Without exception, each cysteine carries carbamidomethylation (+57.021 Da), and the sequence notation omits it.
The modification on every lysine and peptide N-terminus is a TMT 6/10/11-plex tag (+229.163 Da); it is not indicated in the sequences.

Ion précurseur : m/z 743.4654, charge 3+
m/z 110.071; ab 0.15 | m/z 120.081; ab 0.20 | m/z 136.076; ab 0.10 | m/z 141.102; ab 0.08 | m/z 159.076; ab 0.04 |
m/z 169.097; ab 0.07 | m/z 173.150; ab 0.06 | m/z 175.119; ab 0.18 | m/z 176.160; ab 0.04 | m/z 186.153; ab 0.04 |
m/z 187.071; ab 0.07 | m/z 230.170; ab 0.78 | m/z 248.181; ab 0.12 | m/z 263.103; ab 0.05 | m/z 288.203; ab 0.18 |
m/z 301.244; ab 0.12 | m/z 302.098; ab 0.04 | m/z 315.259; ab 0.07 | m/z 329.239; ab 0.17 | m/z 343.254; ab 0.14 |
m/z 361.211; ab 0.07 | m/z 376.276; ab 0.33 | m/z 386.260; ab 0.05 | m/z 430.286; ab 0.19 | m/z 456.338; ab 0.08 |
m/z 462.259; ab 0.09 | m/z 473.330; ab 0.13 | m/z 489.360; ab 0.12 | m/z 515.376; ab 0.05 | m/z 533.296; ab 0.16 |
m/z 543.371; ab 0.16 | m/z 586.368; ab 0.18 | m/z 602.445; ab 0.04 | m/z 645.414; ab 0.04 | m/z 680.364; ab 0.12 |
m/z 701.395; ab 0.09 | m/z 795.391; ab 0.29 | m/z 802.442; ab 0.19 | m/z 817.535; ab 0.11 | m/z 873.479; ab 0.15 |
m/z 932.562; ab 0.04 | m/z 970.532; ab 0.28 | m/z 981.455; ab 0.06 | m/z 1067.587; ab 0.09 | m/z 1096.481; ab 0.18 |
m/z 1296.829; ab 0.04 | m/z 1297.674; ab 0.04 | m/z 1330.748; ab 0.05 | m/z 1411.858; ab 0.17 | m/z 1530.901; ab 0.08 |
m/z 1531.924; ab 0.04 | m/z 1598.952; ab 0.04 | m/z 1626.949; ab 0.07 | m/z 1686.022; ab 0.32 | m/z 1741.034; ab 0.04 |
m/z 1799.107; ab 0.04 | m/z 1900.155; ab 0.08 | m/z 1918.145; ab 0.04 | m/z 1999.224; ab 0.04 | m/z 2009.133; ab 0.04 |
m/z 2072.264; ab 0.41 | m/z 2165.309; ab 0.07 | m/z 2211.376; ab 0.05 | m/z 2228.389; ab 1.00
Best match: VTLPGLKEDSQILK
Match probability: 0.99
Molecular formula: C93[13C]12H181N20[15N]3O28
Theoretical neutral mass: 2227.3760 Da
Explained intensity: 45%
Bond coverage: 8 of 13
Organism: Homo sapiens
Order taken from the database: P4-E8, S10-Q11
Matched peaks:
  230.170 intact tag
  301.244 a1
  329.239 b1
  376.276 y1
  430.286 b2
  489.360 y2
  515.376 a3
  543.371 b3
  602.445 y3
  817.535 y5
  932.562 y6
  1296.829 b8
  1411.858 b9
  1598.952 a11
  1626.949 b11
  1686.022 y11
  1799.107 y12
  1900.155 y13
  2228.389 precursor

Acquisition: The material is from Homo sapiens. Sample conditions: material: esophageal biopsy; multiplexed: Barrett's esophagus, paired adjacent normal and non-Barrett's control biopsies. Protease for the digest: trypsin. Instrument: Q Exactive HF-X. The peak lists were processed by MaxQuant, which moves fragments of known charge to their 1+ m/z.